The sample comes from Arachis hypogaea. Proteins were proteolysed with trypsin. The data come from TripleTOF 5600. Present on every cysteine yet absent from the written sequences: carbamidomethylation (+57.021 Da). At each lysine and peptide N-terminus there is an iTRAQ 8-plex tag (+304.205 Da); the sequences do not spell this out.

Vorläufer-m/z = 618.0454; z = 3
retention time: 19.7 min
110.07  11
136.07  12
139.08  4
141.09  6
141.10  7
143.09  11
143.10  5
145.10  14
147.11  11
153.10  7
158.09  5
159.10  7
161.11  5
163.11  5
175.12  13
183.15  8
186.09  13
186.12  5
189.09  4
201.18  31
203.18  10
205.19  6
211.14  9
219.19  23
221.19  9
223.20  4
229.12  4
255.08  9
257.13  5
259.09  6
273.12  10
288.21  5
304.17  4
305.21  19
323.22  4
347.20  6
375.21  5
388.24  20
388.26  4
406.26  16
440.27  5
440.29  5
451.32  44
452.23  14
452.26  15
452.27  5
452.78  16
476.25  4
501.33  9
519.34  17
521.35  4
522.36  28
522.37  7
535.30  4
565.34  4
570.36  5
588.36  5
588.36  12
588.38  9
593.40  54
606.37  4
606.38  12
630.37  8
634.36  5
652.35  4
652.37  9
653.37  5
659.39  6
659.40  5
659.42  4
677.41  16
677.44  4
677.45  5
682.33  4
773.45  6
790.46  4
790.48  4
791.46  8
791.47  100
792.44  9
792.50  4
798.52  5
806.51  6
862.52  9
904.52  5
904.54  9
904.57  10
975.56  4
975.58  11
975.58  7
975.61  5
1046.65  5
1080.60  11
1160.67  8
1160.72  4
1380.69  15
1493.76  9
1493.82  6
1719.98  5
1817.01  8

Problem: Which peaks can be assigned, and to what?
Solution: {"451.32": "y1", "522.36": "y2", "593.40": "y3", "806.51": "y5", "588.36": "y9++", "406.26": "b1", "519.34": "b2", "606.38": "b3", "677.41": "b4", "791.46": "b5", "904.54": "b6", "975.58": "b7", "1160.67": "b9", "501.33": "b2-H2O", "588.36": "b3-H2O", "659.40": "b4-H2O", "773.45": "b5-H2O", "257.13": "AAN internal", "273.12": "SAN internal"}

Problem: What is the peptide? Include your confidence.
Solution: TISANIAANVAAK, probability 99%

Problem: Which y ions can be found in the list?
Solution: y1, y2, y3, y5 and y9.